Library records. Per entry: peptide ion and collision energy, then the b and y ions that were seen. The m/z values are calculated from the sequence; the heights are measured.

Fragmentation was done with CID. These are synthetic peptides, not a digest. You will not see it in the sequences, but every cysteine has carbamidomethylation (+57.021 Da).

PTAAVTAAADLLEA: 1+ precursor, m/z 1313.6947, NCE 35
1224.65(1000) = b13
1095.60(580) = b12
982.52(580) = b11
973.52(10) = y10
874.45(20) = y9
869.44(330) = b10
773.40(20) = y8
754.41(100) = b9
683.37(100) = b8
612.34(60) = b7
541.30(20) = b6
440.25(30) = b5

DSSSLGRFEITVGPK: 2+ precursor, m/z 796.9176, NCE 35
1349.67(100) = b13
1292.65(110) = b12
1193.58(50) = b11
1103.62(20) = y10
1092.53(40) = b10
979.45(70) = b9
890.50(30) = y8
743.43(30) = y7
739.40(1000) = y14++
703.34(30) = b7
695.89(20) = y13++
675.34(30) = b13++
652.37(20) = y12++
646.83(20) = b12++
614.39(60) = y6
608.86(20) = y11++
552.31(20) = y10++
501.30(50) = y5
490.21(20) = b5
400.26(30) = y4
301.19(80) = y3
244.17(20) = y2

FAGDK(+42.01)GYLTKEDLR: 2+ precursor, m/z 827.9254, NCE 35
1480.73(40) = b13
1436.74(40) = y12
1379.72(20) = y11
1367.65(1000) = b12
1264.69(90) = y10
1252.62(50) = b11
1123.58(30) = b10
1094.58(430) = y9
1037.56(130) = y8
995.48(30) = b9
894.44(60) = b8
874.50(250) = y7
781.35(60) = b7
761.42(280) = y6
754.39(130) = y13++
740.87(10) = b13++
718.87(340) = y12++
690.36(70) = y11++
660.37(130) = y5
632.85(550) = y10++
618.29(20) = b6
561.27(40) = b5
532.27(80) = y4
403.23(60) = y3
391.16(60) = b4
288.20(620) = y2

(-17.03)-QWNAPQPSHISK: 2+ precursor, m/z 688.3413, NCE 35
1229.57(40) = b11
1142.54(90) = b10
1029.45(40) = b9
964.52(50) = y9
893.48(1000) = y8
796.43(20) = y7
668.37(640) = y6
580.25(20) = b5
571.32(20) = y5
539.79(40) = y10++
484.29(100) = y4
483.20(410) = b4
447.25(130) = y8++
412.16(650) = b3
347.23(20) = y3
298.12(70) = b2
234.14(30) = y2

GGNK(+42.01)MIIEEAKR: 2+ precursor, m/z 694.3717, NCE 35
1213.62(70) = b11
1159.65(50) = y9
1085.53(70) = b10
1014.49(60) = b9
989.54(880) = y8
885.45(80) = b8
858.50(880) = y7
756.41(90) = b7
745.42(1000) = y6
665.86(150) = y11++
643.32(200) = b6
637.35(200) = y10++
632.34(600) = y5
607.32(10) = b11++
580.33(210) = y9++
543.27(20) = b10++
530.24(170) = b5
503.29(300) = y4
495.28(40) = y8++
429.76(10) = y7++
399.20(200) = b4
374.25(130) = y3
303.21(70) = y2
229.09(30) = b3

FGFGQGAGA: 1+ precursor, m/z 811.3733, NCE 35
722.33(314) = b8
665.30(1000) = b7
664.30(86) = y8
607.28(543) = y7
594.27(200) = b6
537.25(857) = b5
460.22(371) = y6
409.19(86) = b4
403.19(200) = y5
352.17(57) = b3

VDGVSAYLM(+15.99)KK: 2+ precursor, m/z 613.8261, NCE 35
1080.54(85) = b10
1012.55(85) = y9
955.53(34) = y8
856.46(610) = y7
769.43(186) = y6
698.39(153) = y5
564.29(305) = y10++
540.77(68) = b10++
535.33(169) = y4
529.26(34) = b6
506.78(1000) = y9++
478.27(85) = y8++
458.22(34) = b5
428.73(85) = y7++
422.24(85) = y3
385.22(68) = y6++
371.19(85) = b4
275.21(34) = y2
272.12(136) = b3
215.10(186) = b2